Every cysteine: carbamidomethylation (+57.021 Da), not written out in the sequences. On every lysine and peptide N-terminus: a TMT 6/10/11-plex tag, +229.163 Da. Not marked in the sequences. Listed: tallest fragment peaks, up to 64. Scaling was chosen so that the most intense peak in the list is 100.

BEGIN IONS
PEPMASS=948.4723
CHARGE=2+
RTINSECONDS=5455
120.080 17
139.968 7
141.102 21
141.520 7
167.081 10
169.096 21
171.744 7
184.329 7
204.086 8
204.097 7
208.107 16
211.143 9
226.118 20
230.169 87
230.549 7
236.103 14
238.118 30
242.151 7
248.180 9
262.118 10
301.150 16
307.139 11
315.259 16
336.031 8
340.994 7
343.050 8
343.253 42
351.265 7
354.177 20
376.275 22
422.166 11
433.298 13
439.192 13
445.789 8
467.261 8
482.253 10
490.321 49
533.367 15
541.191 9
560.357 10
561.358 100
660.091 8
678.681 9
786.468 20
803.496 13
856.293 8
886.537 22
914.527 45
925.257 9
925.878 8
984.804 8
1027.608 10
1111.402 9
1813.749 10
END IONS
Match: LFAPQQILQCS(+79.97)PAN
How sure: almost certain
PTMs: phosphorylation on S11; Theoretical neutral mass: 1894.9215 Da; Precursor mass error: +4.5 ppm; Matched intensity: 53%; Bond coverage: 8 of 13; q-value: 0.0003; Protein: Thymidine kinase, cytosolic (TK1, P04183); Residues: 221-234; Protein's organism: Homo sapiens; Observed mass: 1894.930 Da
Fragment matches: 561.358 is b3, 230.169 is cleaved tag, 490.321 is b2, 914.527 is b6, 343.253 is b1, 886.537 is a6, 354.177 is int(PQQ), 786.468 is b5, 120.080 is imm. F, 301.150 is y3, 315.259 is a1, 533.367 is a3, 1027.608 is b7, 467.261 is int(PQQI), 204.097 is y2

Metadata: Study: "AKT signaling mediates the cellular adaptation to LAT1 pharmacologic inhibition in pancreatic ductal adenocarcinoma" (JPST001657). Organism(s): Homo sapiens. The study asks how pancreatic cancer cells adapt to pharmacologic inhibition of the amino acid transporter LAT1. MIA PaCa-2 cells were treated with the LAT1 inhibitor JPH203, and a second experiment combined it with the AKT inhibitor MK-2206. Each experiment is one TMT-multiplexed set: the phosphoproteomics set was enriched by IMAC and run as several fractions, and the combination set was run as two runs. The peptides come from proteins digested with trypsin. Mass spectrometer used: Q Exactive.